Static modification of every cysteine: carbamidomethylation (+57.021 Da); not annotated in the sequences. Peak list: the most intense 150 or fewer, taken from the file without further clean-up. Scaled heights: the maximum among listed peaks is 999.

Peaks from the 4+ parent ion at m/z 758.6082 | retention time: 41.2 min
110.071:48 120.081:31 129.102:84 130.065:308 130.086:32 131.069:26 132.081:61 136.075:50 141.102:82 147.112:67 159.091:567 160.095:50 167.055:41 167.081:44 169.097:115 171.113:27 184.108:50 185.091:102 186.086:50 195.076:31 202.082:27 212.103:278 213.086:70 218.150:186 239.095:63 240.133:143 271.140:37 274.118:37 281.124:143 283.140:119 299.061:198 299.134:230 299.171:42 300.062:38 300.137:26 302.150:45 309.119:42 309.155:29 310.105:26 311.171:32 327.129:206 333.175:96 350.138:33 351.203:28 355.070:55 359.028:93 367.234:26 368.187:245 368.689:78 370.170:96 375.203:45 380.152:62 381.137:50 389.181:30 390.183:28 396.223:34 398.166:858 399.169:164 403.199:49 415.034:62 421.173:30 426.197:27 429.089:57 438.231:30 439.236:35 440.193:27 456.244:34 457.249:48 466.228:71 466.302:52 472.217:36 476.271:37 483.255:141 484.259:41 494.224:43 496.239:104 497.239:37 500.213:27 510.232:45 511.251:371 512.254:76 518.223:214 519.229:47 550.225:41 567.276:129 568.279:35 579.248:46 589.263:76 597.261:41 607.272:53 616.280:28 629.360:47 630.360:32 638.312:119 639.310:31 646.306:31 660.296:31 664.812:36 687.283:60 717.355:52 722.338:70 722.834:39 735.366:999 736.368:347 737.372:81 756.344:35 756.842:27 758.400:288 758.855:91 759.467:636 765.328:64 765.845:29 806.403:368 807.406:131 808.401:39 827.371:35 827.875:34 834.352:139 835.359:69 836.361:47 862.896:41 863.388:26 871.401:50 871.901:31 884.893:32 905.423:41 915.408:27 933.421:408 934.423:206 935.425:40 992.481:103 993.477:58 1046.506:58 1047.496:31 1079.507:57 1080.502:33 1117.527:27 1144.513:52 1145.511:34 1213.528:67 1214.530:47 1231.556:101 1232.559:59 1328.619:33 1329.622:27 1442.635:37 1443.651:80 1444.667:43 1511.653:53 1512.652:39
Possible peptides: {"DPNAIPADEHHFVPNSPNSWAPAAYDAK": "99%"}
Elemental formula: C136H191N37O43 | Mass error: +4.6 ppm | Explained intensity: 63% | Bonds covered: 16 of 27 | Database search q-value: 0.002
Fragment ions:
147.112  y1
218.150  y2
333.175  y3
496.239  y4
567.276  y5
638.312  y6
735.366  y7
368.187  y7++
806.403  y8
992.481  y9
1079.507  y10
213.086  b2
327.129  b3
398.166  b4
511.251  b5
1443.651  b13
722.338  b13++
871.401  b16++
129.102  y1-H2O
130.086  y1-NH3
717.355  y7-H2O
195.076  b2-H2O
309.119  b3-H2O
310.105  b3-NH3
380.152  b4-H2O
381.137  b4-NH3
494.224  b5-NH3
862.896  b16-NH3++
185.091  a2
299.134  a3
370.170  a4
483.255  a5
141.102  int(PA-CO)
169.097  int(PA)
184.108  int(PN-CO)
186.086  int(NA)
202.082  int(NS)
212.103  int(PN)
240.133  int(APA)
274.118  int(SW)
283.140  int(PNA)
299.171  int(NAI)
311.171  int(VPN)
396.223  int(PNAI)
403.199  int(PAAY)
421.173  int(AAYD)
510.232  int(PNSPN)
518.223  int(PAAYD)
550.225  int(PADEH)
589.263  int(PAAYDA)
597.261  int(PNSPNS)
687.283  int(PADEHH)
110.071  imm. H
120.081  imm. F
136.075  imm. Y
159.091  imm. W
160.095  imm. W 13C
300.137  a3 13C
368.689  y7++ 13C
399.169  b4 13C
484.259  a5 13C
497.239  y4 13C
512.254  b5 13C
519.229  int(PAAYD) 13C
568.279  y5 13C
639.310  y6 13C
722.834  b13++ 13C
736.368  y7 13C
737.372  y7 13C2
807.406  y8 13C
871.901  b16++ 13C
993.477  y9 13C
1080.502  y10 13C
1444.667  b13 13C

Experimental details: Digestion was done with trypsin. Data were collected with HCD fragmentation on Q Exactive.